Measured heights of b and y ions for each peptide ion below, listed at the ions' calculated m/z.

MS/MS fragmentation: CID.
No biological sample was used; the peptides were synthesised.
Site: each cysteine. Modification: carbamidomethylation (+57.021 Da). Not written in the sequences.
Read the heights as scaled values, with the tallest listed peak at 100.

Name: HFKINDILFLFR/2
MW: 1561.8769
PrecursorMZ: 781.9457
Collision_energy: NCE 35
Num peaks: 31
285.13 40 b2
322.19 4 y2
378.20 2 b6++
404.76 2 y6++
413.23 7 b3
434.74 1 b7++
435.27 9 y3
491.28 2 b8++
519.29 8 y8++
526.31 6 b4
564.81 4 b9++
575.83 8 y9++
582.34 25 y4
621.36 3 b10++
639.88 25 y10++
640.36 29 b5
694.89 5 b11++
695.42 18 y5
713.42 88 y11++
755.38 31 b6
808.51 42 y6
868.47 6 b7
923.53 18 y7
981.55 16 b8
1037.58 65 y8
1128.62 7 b9
1150.66 81 y9
1241.70 4 b10
1278.76 100 y10
1388.77 7 b11
1425.83 9 y11

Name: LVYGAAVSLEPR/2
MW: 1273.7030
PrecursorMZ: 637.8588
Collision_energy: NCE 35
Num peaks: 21
213.16 7 b2
272.17 42 y2
376.22 4 b3
401.21 37 y3
433.24 4 b4
504.28 16 b5
514.30 27 y4
531.78 100 y10++
575.32 32 b6
581.32 3 y11++
601.33 96 y5
674.39 50 b7
700.40 54 y6
761.42 15 b8
771.44 45 y7
842.47 13 y8
874.50 19 b9
899.49 28 y9
1003.55 35 b10
1062.56 45 y10
1100.60 1 b11

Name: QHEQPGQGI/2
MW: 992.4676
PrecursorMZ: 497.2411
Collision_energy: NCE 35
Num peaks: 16
189.12 13 y2
266.12 2 b2
317.18 2 y3
339.15 1 b6++
374.20 2 y4
395.17 6 b3
403.18 24 b7++
431.69 33 b8++
471.26 100 y5
523.23 65 b4
599.31 3 y6
620.28 2 b5
677.30 4 b6
728.36 1 y7
805.36 28 b7
862.38 4 b8

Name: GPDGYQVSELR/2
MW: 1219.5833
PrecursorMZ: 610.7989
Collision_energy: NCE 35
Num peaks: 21
175.12 3 y1
270.11 20 b3
288.20 48 y2
327.13 10 b4
417.25 16 y3
447.74 3 y7++
476.25 1 y8++
490.19 20 b5
504.28 100 y4
533.76 17 y9++
582.29 65 y10++
603.35 62 y5
618.25 3 b6
717.32 23 b7
731.40 75 y6
804.35 7 b8
894.47 61 y7
933.39 26 b9
951.49 28 y8
1046.48 10 b10
1066.52 65 y9

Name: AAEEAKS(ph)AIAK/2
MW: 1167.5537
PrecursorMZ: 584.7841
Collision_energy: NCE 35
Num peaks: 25
218.15 100 y2
272.12 22 b3
285.14 6 y5++
300.65 1 b6++
331.23 29 y3
349.19 2 y6++
384.70 11 y7++
401.17 31 b4
402.27 76 y4
449.23 15 y8++
472.20 92 b5
476.21 4 b9++
511.73 9 b10++
513.75 52 y9++
549.27 47 y10++
569.27 76 y5
600.30 62 b6
697.36 37 y6
767.30 7 b7
768.40 74 y7
838.33 3 b8
897.44 25 y8
951.42 99 b9
1022.46 44 b10
1026.49 5 y9

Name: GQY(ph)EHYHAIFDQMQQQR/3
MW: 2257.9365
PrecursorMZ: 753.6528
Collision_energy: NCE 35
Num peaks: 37
303.18 6 y2
409.70 1 y6++
429.12 6 b3
431.24 12 y3
467.21 2 y7++
498.17 12 b7++
533.69 40 b8++
540.75 3 y8++
558.16 5 b4
559.29 30 y4
590.23 43 b9++
597.29 6 y9++
632.81 7 y10++
663.77 40 b10++
690.34 33 y5
695.22 11 b5
701.34 11 y11++
721.28 100 b11++
782.87 12 y12++
785.31 33 b12++
818.39 27 y6
850.83 46 b13++
858.28 5 b6
914.86 28 b14++
915.92 19 y14++
933.42 33 y7
978.89 18 b15++
995.34 10 b7
1037.44 46 y15++
1042.92 19 b16++
1066.38 9 b8
1080.49 50 y8
1179.46 10 b9
1193.57 7 y9
1264.61 5 y10
1326.53 2 b10
1441.56 2 b11

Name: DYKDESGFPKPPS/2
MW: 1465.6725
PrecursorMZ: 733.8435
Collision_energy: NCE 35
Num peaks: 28
300.16 73 y3
369.65 2 b6++
407.19 3 b3
408.72 1 y8++
428.25 5 y4
471.70 2 b8++
473.24 2 y9++
520.22 2 b9++
522.22 10 b4
525.30 32 y5
530.75 4 y10++
584.27 2 b10++
594.80 31 y11++
632.80 9 b11++
651.26 11 b5
672.37 18 y6
676.33 100 y12++
681.32 24 b12++
738.29 1 b6
795.32 4 b7
816.43 16 y8
942.38 45 b8
945.47 12 y9
1039.44 4 b9
1060.49 27 y10
1167.53 58 b10
1188.59 3 y11
1264.58 9 b11

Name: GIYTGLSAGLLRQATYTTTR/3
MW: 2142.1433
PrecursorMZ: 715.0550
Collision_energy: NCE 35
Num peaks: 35
276.17 2 y2
334.18 5 b3
377.21 5 y3
407.21 1 y7++
435.22 12 b4
471.24 1 y8++
478.26 17 y4
492.25 5 b5
549.29 24 y9++
601.85 50 b12++
605.33 23 b6
641.33 33 y5
662.37 8 y11++
665.88 24 b13++
690.88 25 y12++
692.36 19 b7
701.40 36 b14++
726.40 30 y13++
742.37 34 y6
751.92 46 b15++
763.40 6 b8
769.92 54 y14++
813.41 10 y7
820.42 3 b9
826.46 29 y15++
833.45 5 b16++
854.97 74 y16++
883.98 9 b17++
905.49 57 y17++
933.50 6 b10
934.50 6 b18++
941.47 28 y8
987.03 100 y18++
1046.59 9 b11
1202.69 2 b12

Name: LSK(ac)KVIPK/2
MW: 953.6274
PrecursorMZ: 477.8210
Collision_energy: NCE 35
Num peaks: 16
147.11 4 y1
201.12 4 b2
244.17 62 y2
357.25 13 y3
371.23 4 b3
377.76 24 y6++
404.77 3 b7++
421.28 42 y7++
456.32 10 y4
499.32 4 b4
584.41 16 y5
598.39 17 b5
711.48 100 b6
754.52 15 y6
808.53 6 b7
841.55 6 y7

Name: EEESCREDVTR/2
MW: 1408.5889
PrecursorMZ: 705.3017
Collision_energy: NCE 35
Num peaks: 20
259.09 5 b2
276.17 7 y2
375.24 79 y3
388.14 2 b3
468.22 4 y7++
475.17 1 b4
490.26 17 y4
511.74 68 y8++
567.72 10 b9++
576.26 72 y9++
618.25 2 b10++
619.30 16 y5
635.20 3 b5
640.78 70 y10++
775.41 5 y6
791.30 5 b6
920.34 10 b7
1035.37 100 b8
1134.44 15 b9
1235.48 13 b10

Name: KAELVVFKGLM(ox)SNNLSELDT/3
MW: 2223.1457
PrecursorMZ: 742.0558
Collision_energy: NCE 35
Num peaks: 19
235.09 2 y2
348.18 2 y3
442.27 1 b4
477.22 1 y4
541.33 3 b5
543.34 2 b10++
564.25 4 y5
616.86 5 b11++
640.40 5 b6
660.37 2 b12++
677.34 1 y6
717.39 3 b13++
774.42 8 b14++
787.47 3 b7
830.96 38 b15++
874.47 19 b16++
939.00 86 b17++
995.54 100 b18++
1053.05 22 b19++

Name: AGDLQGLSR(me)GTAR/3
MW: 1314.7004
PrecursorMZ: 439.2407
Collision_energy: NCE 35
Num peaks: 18
129.07 2 b2
244.09 16 b3
287.67 3 y5++
331.19 13 y6++
347.20 1 y3
357.18 13 b4
387.73 5 y7++
404.23 12 y4
416.24 82 y8++
456.75 12 b9++
480.27 100 y9++
485.24 14 b5
535.78 2 b11++
536.81 43 y10++
542.26 1 b6
594.33 63 y11++
622.84 24 y12++
655.34 2 b7